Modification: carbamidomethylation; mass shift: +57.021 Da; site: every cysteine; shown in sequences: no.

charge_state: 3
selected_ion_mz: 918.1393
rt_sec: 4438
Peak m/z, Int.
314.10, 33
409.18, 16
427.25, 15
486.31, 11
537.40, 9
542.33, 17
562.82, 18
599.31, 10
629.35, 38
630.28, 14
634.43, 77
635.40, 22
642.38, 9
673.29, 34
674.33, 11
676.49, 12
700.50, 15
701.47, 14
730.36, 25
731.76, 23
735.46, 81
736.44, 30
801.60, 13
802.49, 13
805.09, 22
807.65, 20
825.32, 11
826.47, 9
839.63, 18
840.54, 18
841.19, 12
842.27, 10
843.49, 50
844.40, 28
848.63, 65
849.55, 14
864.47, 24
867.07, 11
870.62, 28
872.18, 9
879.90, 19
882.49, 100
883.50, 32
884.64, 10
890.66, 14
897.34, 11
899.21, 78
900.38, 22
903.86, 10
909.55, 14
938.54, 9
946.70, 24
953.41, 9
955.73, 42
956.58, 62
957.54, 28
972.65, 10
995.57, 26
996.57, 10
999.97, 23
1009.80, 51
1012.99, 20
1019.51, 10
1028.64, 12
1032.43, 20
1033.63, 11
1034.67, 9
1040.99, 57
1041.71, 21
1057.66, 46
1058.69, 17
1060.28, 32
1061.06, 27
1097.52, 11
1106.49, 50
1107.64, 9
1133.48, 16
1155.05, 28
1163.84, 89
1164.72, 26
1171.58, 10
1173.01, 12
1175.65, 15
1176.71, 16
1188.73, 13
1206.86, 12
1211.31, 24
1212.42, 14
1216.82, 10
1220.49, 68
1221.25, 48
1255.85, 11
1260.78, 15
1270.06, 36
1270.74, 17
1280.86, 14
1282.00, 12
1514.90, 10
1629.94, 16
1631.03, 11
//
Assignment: DVVIDMGLLTSEQLDKIM(ox)TPQSFR
Confidence in the match: almost certain, 99%
Monoisotopic mass: 2751.3823 Da
Explained intensity: 62%
Backbone bonds with an ion: 18 of 23
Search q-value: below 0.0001
Protein: Aspartate ammonia-lyase (aspA, U1EXG3)
Residues: 351-374
Observed mass: 2751.396 Da
Residues whose order the peaks leave open: D1-V2, E12-Q13, Q21-R24
Assignments: 537.40: y4 | 634.43: y5 +P | 735.46: y6 +T | 882.49: y7 +M(ox) | 995.57: y8 +I | 676.49: y11 2+ +LDK | 805.09: y13 2+ +EQ | 848.63: y14 2+ +S | 899.21: y15 2+ +T | 955.73: y16 2+ +L | 1040.99: y18 2+ +GL | 1106.49: y19 2+ +M | 1163.84: y20 2+ +D | 1220.49: y21 2+ +I | 1270.06: y22 2+ +V | 314.10: b3 +DVV | 427.25: b4 +I | 542.33: b5 +D | 673.29: b6 +M | 730.36: b7 +G | 843.49: b8 +L | 956.58: b9 +L | 1057.66: b10 +T | 1514.90: b14 | 1629.94: b15 +D | 1009.80: b18 2+ +KIM(ox) | 1060.28: b19 2+ +T | 864.47: y7-H2O | 938.54: b9-H2O | 870.62: b16-H2O 2+ | 1280.86: b23-H2O 2+ | 879.90: y23 3+ or b16 2+ | 635.40: y5 isotope | 674.33: b6 isotope | 736.44: y6 isotope | 844.40: b8 isotope | 883.50: y7 isotope | 957.54: b9 isotope | 996.57: y8 isotope | 1058.69: b10 isotope | 1631.03: b15 isotope

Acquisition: The specimen is from Cutibacterium granulosum DSM 20700. Proteolysis: trypsin. Acquired on Orbitrap Fusion Lumos with CID. The fragment scans are low resolution (about ±0.5 m/z).